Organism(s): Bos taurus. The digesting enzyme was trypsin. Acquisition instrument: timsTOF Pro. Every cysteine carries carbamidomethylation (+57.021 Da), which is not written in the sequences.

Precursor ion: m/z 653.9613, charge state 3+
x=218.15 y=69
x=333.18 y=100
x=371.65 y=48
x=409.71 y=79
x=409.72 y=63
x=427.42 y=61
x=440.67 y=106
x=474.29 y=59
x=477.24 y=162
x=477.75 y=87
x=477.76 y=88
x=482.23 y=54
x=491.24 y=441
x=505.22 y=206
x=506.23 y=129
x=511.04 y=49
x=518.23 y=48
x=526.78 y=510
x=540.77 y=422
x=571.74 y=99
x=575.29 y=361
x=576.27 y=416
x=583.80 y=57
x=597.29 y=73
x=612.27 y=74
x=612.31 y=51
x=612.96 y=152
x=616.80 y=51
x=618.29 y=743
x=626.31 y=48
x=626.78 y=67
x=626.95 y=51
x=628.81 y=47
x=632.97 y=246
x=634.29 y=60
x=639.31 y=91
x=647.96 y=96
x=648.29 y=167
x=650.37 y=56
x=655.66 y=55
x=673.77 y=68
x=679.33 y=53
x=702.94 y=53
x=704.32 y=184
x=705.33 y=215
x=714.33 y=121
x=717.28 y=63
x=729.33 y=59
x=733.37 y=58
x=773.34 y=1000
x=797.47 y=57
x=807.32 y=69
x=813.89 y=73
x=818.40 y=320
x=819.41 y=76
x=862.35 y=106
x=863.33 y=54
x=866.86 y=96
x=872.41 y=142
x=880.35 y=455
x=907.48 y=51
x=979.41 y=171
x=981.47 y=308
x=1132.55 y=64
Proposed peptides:
- VKLSDAGM[Dioxidation]YVCQAGDDAK, low
Interpreted peaks:
576.27: y6
505.22: y5
704.32: y7
648.29: prec-17^3
333.18: y3
647.96: prec-18^3
866.86: y16^2
218.15: y2
673.77: y12^2